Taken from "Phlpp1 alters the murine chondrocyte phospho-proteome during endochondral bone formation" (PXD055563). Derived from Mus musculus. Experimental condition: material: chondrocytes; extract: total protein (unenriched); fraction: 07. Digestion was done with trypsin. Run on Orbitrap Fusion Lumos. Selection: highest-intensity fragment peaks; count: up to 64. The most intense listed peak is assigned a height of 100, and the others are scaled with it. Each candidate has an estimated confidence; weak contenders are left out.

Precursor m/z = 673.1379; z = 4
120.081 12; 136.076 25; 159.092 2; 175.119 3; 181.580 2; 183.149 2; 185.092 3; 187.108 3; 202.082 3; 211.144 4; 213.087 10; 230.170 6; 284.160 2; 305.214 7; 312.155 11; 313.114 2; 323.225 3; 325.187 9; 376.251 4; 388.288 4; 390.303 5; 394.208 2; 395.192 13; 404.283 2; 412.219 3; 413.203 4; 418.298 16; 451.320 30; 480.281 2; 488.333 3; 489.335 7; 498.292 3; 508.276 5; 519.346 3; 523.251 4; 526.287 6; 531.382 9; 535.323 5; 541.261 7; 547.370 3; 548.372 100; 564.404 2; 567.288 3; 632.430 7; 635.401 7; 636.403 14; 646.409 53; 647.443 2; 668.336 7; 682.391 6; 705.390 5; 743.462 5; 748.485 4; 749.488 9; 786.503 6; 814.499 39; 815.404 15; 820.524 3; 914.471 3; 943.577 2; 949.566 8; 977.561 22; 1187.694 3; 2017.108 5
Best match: [TMTpro]-ILDPAYPDVTLPLNSEVPK[TMTpro] (secure)
Precursor error: -0.4 ppm
Matched intensity: 68%
Bonds covered: 10 of 18
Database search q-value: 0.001
Neutral mass: 2688.522 Da
Residues the ladder does not order: P7-L11, P12-E16
Annotation: {"136.076": "imm. Y", "183.149": "int. LP-CO", "185.092": "int. DP-CO", "202.082": "int. NS", "211.144": "int. LP", "213.087": "int. DP", "305.214": "cleaved tag", "312.155": "int. PDV", "325.187": "int. PLN", "390.303": "a1", "412.219": "int. PLNS", "413.203": "int. PDVT", "418.298": "b1", "451.320": "y1", "480.281": "y6-H2O++", "526.287": "int. PDVTL", "531.382": "b2", "541.261": "int. PLNSE", "548.372": "y2", "646.409": "b3", "647.443": "y3", "743.462": "b4", "786.503": "a5", "814.499": "b5", "949.566": "a6", "977.561": "b6", "1187.694": "y8"}